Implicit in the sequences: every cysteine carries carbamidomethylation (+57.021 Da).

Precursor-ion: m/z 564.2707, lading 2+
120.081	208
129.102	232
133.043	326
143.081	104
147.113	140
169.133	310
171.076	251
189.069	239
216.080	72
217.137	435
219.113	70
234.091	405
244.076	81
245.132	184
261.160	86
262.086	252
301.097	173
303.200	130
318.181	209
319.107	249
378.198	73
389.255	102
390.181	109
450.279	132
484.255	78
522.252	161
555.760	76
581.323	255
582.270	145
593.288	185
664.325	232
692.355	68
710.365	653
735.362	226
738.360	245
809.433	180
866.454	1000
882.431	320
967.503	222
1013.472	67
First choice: CTGVEMFRK
Confidence in the match: very high
Mods: only the fixed ones
Molecular formula: C47H78N14O14S2
Calculated monoisotopic mass: 1126.5263 Da
Error: +0.5 ppm
Explained intensity: 54%
Organism: Dehalobacter restrictus
Order not shown by the fragments: F7-R8
Peak labels:
mz,ion
866.454,y7
710.365,y5
234.091,a2
133.043,a1
581.323,y4
262.086,b2
319.107,b3
129.102,y1-H2O
967.503,y8
120.081,imm(F)
809.433,y6
301.097,b3-H2O
147.113,y1
450.279,y3
244.076,b2-H2O
484.255,y8++
555.760,prec-NH3++
692.355,y5-H2O

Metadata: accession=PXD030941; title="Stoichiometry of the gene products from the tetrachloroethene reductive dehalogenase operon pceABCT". Organism(s): Dehalobacter restrictus. Protease for the digest: trypsin. Spectra from Orbitrap Exploris 480, fragmentation method HCD.